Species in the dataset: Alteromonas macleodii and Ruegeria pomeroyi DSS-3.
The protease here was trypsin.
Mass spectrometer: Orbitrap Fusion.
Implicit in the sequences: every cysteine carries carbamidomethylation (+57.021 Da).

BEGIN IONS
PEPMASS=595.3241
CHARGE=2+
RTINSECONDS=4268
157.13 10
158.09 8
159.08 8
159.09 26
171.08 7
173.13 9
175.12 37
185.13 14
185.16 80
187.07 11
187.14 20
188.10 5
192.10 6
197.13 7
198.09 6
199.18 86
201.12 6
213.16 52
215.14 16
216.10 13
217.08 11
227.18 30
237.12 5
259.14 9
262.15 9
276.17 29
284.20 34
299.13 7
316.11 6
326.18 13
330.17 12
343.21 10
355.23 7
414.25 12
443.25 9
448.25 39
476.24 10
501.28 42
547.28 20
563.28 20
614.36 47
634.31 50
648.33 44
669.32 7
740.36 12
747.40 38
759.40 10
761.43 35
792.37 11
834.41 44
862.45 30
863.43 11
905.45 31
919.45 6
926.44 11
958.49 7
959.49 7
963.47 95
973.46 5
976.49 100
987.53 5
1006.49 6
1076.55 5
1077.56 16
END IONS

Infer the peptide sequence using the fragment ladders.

The precursor ion at m/z 595.3241 carries charge 2+, so its neutral mass is 1188.634 Da.

y ladder, starting at 19.018 for water plus a proton, read from the C-terminus:
y1 175.12: +156.10 = R
y2 276.17: +101.05 = T
y4 448.25: +172.08 = a mass that would fit A + T
y5 563.28: +115.03 = D
y6 634.31: +71.03 = A
y7 747.40: +113.09 = L/I
y9 963.47: +216.07 = a mass that would fit D + T, or E + S
y10 1076.55: +113.08 = L/I
The last y ion falls 113.09 short of MH+, which corresponds to L/I

Reading the b ions from the N-terminus, with a proton (1.007) as the start:
b2 227.18: +226.17 = tentatively L/I + L/I
b4 443.25: +216.07 = a mass that would fit D + T, or E + S

Partial sequence: LL<216.07>LAD<172.08>TR. I and L are not distinguished.

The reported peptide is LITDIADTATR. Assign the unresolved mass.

Gap 216.07 -> TD (216.075)
Gap 172.08 -> TA (172.085)
Whole peptide: calculated 1188.635 Da, measured 1188.634.

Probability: 99%
Peak identities: 158.09 (y1-17); 175.12 (y1); 199.18 (a2); 227.18 (b2); 259.14 (y2-17); 276.17 (y2); 330.17 (int. ITD); 443.25 (b4); 448.25 (y4); 563.28 (y5); 634.31 (y6); 747.40 (y7); 963.47 (y9); 1076.55 (y10)
Probable second peptide in the scan: ITNTFLSAPAR/2 at m/z 595.83, with 215.14 (b2); 343.21 (y3); 414.25 (y4); 501.28 (y5); 614.36 (y6); 761.43 (y7); 1077.56 (y10)